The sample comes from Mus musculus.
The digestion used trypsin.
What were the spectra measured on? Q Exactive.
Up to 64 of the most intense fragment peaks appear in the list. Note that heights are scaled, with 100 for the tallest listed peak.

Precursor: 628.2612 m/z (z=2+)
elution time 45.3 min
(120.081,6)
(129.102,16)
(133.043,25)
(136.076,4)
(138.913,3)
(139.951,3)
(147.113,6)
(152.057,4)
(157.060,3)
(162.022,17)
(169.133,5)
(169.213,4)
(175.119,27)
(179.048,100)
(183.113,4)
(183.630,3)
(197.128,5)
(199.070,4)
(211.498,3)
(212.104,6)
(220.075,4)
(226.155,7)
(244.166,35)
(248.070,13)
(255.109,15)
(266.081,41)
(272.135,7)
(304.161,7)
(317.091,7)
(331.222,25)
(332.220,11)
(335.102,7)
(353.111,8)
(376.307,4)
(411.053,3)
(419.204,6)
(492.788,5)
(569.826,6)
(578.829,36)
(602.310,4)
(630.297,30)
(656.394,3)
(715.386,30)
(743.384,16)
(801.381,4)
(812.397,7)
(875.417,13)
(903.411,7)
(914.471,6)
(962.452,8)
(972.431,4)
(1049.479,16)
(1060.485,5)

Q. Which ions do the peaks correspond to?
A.
| m/z | ion |
|---|---|
| 120.08 | imm F |
| 133.04 | imm C(cam) |
| 179.05 | y1 |
| 212.10 | internal PN |
| 248.07 | y2-H2O |
| 255.11 | b2-NH3 |
| 266.08 | y2 |
| 272.14 | b2 |
| 335.10 | y3-H2O |
| 353.11 | y3 |
| 419.20 | b3 |
| 630.30 | b5 |
| 715.39 | a6 |
| 743.38 | b6 |
| 875.42 | a7 |
| 903.41 | b7 |
| 972.43 | b8-H2O |

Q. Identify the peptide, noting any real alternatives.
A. DRFPNLC[Carbamidomethyl]SSC[Carbamidomethyl] (0.99)

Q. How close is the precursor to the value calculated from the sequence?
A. Expected m/z 628.2633; deviation -3.4 ppm.